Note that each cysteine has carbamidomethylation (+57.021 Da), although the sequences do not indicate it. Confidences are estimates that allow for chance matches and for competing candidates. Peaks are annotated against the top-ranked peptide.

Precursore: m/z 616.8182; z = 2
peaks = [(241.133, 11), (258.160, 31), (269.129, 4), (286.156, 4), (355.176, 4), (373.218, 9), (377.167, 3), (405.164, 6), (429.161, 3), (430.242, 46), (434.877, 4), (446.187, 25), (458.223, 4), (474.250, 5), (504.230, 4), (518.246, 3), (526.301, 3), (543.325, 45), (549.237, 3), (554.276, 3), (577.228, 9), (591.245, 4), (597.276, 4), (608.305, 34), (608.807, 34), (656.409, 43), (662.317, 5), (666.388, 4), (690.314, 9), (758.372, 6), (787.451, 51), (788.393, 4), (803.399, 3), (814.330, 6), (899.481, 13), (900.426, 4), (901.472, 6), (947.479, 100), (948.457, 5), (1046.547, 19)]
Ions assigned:
- y3, 373.218
- y4, 430.242
- y5, 543.325
- y6, 656.409
- y7, 787.451
- y8, 947.479
- y8++, 474.250
- y9, 1046.547
- b2, 286.156
- b3, 446.187
- b4, 577.228
- b5, 690.314
- b6, 803.399
- y5-NH3, 526.301
- a2, 258.160
- a4, 549.237
- a5, 662.317
- parent-NH3++, 608.305
- internal CMI, 405.164
- internal VCMI, 504.230
- internal CMII, 518.246
- parent-NH3++ iso1, 608.807
Interpretation: WVCMIIGPTR
Match confidence: 0.99
Modified residues: only the fixed ones
Monoisotopic mass: 1231.6206 Da
Precursor error: +1.0 ppm
Bonds covered: 7 of 9
Residues the ladder does not order: P8-R10

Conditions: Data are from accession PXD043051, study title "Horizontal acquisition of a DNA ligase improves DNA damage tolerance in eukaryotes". The sample analysed here came from Adineta vaga. Sample details: material: whole animal soluble protein extract. The sample was digested using trypsin. The mass spectrometer was timsTOF Pro.